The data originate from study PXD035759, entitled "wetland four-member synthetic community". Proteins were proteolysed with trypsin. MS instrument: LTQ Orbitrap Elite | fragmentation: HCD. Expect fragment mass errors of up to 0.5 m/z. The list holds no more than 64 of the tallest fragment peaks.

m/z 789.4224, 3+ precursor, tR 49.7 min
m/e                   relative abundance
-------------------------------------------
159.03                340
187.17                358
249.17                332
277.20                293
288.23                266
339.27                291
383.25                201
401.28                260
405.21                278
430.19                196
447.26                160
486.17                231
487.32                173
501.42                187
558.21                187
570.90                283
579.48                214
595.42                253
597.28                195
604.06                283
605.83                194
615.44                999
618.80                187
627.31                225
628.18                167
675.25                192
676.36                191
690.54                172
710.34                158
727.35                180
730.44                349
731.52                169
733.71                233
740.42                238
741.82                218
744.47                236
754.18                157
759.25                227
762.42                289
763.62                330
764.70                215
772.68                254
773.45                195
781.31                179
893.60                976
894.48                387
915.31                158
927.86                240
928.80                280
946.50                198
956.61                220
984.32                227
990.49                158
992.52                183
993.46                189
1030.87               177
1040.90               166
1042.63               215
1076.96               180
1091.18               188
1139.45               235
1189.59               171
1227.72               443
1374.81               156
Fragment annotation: 615.44 (y5), 730.44 (y6), 893.60 (y7), 447.26 (y7^2), 992.52 (y8), 187.17 (b2), 288.23 (b3), 401.28 (b4), 1227.72 (b12), 1374.81 (b13), 383.25 (b4-18), 595.42 (b6-18), 159.03 (a2), 731.52 (y6+i), 894.48 (y7+i)
ID: SVTIVLDKNADAFVYDQVQIK (prob. 0.99)
PTMs: none; Calculated monoisotopic mass: 2365.2529 Da; Matched intensity: 34%; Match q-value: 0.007; Species: Ruminiclostridium cellulolyticum; Observed mass: 2365.245 Da; Order not fixed by the main ion series: S1-V2, V5-A12, Q17-K21